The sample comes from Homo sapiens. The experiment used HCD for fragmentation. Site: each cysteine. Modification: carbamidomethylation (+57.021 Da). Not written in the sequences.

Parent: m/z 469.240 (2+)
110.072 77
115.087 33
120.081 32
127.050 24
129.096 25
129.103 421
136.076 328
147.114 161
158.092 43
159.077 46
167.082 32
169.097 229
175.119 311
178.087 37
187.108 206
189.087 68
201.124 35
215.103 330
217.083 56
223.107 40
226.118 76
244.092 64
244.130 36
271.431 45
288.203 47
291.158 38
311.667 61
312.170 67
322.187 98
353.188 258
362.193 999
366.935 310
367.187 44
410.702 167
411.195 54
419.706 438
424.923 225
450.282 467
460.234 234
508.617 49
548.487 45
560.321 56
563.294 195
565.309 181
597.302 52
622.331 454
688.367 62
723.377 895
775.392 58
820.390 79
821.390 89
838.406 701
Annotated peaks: 362.193 (y_6++), 723.377 (y_6), 838.406 (y_7), 450.282 (y_3), 622.331 (y_5), 419.706 (y_7++), 215.103 (b_2), 175.119 (y_1), 353.188 (y_6-H2O++), 460.234 (p-H2O++), 187.108 (a_2), 565.309 (y_4), 410.702 (y_7-H2O++), 322.187 (y_2), 820.390 (y_7-H2O), 189.087 (internal-DT-CO), 311.667 (y_5++), 217.083 (internal-DT), 411.195 (y_7-NH3++), 159.077 (internal-TG), 158.092 (y_1-NH3), 244.130 (internal-DK), 120.081 (F immonium)
Possible peptides:
  VDTGDKFR | 0.99
Mods: none
Monoisotopic mass: 936.4665 Da
Share of listed intensity explained: 68%
Bonds covered: 7 of 7
Protein: Spectrin beta chain, non-erythrocytic 1 (SPTBN1, Q01082)
Location: 1908-1915
Protein's organism: Homo sapiens
Residues whose order the peaks leave open: none